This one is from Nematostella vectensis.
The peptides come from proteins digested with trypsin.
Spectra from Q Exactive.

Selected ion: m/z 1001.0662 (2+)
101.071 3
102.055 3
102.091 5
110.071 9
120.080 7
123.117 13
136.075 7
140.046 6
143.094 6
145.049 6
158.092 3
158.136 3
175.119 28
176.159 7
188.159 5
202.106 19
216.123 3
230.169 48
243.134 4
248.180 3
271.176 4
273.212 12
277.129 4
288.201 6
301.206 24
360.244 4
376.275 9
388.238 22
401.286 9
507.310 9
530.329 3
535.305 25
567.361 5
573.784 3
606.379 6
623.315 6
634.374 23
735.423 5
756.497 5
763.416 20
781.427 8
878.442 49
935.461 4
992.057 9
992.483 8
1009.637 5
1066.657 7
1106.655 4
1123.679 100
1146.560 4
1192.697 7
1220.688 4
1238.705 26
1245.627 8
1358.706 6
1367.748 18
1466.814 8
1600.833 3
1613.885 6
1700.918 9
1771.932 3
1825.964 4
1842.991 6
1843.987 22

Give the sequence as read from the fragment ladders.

The precursor's neutral mass is 2000.118 Da, given m/z 1001.0662 and charge 2+.

The y series is read from the C-terminus and starts from water plus a proton (19.018):
y1 175.119: +156.101 = R
y2 288.201: +113.082 = L/I
y3 401.286: +113.085 = L/I
y4 530.329: +129.043 = E
y6 756.497: +226.168 = perhaps L/I + L/I
y(n) 1009.637: +253.140 = a gap that could be P + R
y(n) 1066.657: +57.020 = G
y(n) 1123.679: +57.022 = G
y(n) 1238.705: +115.026 = perhaps D
y(n) 1367.748: +129.043 = E
y(n) 1466.814: +99.066 = V
y(n) 1613.885: +147.071 = F
y(n) 1700.918: +87.033 = S
From the end of the y ladder to the whole peptide (MH+): 300.21 = A with the terminal +229.16

b series read N-terminus first; origin at a proton (1.007):
b1 301.206: +300.199 = A with the terminal +229.16
b2 388.238: +87.032 = S
b3 535.305: +147.067 = F
b4 634.374: +99.069 = V
b5 763.416: +129.042 = E
b6 878.442: +115.026 = perhaps D
b7 935.461: +57.019 = G
b8 992.483: +57.022 = G
b10 1146.560: +154.077 = a gap that could be G + P
b11 1245.627: +99.067 = V
b12 1358.706: +113.079 = L/I
b14 1600.833: +242.127 = a gap that could be E + L/I
From the last b ion to the whole peptide (MH+, less water): 382.28 = a stretch that the mass alone does not identify

From b 1358.706, y 530.329 and the neutral mass: 113.10 = L/I

Together the steps give [TMT6plex]-ASFVE[gap 115.026]GG[gap 154.077]VLLELLR, with each open stretch written as its mass. Each L may be isoleucine.

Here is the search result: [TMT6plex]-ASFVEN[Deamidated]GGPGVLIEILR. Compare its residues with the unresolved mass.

The gap of 115.026 is N[Deamidated], calculated 115.027.
The gap of 154.077 is PG, calculated 154.074.
Calculated mass 2000.115 Da; observed 2000.118 Da.

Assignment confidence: 0.99
Annotated peaks: 175.119: y(1) +R | 288.201: y(2) +L | 401.286: y(3) +I | 530.329: y(4) +E | 756.497: y(6) +LI | 1009.637: y(9) +PGV | 1066.657: y(10) +G | 1123.679: y(11) +G | 1238.705: y(12) +N[Deamidated] | 1367.748: y(13) +E | 1466.814: y(14) +V | 1613.885: y(15) +F | 1700.918: y(16) +S | 301.206: b(1) +[TMT6plex]-A | 388.238: b(2) +S | 535.305: b(3) +F | 634.374: b(4) +V | 763.416: b(5) +E | 878.442: b(6) +N[Deamidated] | 935.461: b(7) +G | 992.483: b(8) +G | 1146.560: b(10) +PG | 1245.627: b(11) +V | 1358.706: b(12) +L | 1600.833: b(14) +IE | 158.092: y(1)-NH3 | 271.176: y(2)-NH3 | 1106.655: y(11)-NH3 | 1220.688: y(12)-H2O | 273.212: a(1) | 360.244: a(2) | 507.310: a(3) | 606.379: a(4) | 735.423: a(5) | 992.057: precursor-H2O^2 | 243.134: IE internal | 102.055: immonium E | 120.080: immonium F | 230.169: tag ion